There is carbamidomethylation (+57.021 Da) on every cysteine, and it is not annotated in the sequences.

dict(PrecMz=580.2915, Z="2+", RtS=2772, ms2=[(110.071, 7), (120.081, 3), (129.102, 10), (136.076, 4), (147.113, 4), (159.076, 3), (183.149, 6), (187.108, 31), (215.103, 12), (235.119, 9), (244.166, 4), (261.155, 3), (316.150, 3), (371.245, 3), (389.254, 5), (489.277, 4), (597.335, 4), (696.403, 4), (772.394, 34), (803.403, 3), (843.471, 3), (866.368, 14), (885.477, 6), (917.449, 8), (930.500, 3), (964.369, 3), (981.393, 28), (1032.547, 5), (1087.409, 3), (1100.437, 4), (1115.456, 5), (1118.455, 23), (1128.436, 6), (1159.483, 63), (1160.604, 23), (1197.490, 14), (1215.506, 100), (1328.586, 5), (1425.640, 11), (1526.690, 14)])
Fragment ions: 110.071 -> imm(H), 120.081 -> imm(F), 129.102 -> y(1)-H2O, 147.113 -> y(1), 597.335 -> y(5), 696.403 -> y(6), 843.471 -> y(7), 930.500 -> y(8)
Assignment: DNSFVVHDVK
Est. probability: 85%
Modified residues: none
Formula: C51H78N14O17
Intensity explained: 8%
Cleavages seen: 5 of 9
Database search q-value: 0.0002
Neutral mass: 1158.568 Da
Residues whose order the peaks leave open: D1-N2, V6-V9

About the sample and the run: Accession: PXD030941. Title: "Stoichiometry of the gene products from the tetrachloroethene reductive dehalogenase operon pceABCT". Cleaved with trypsin. Run on Orbitrap Exploris 480.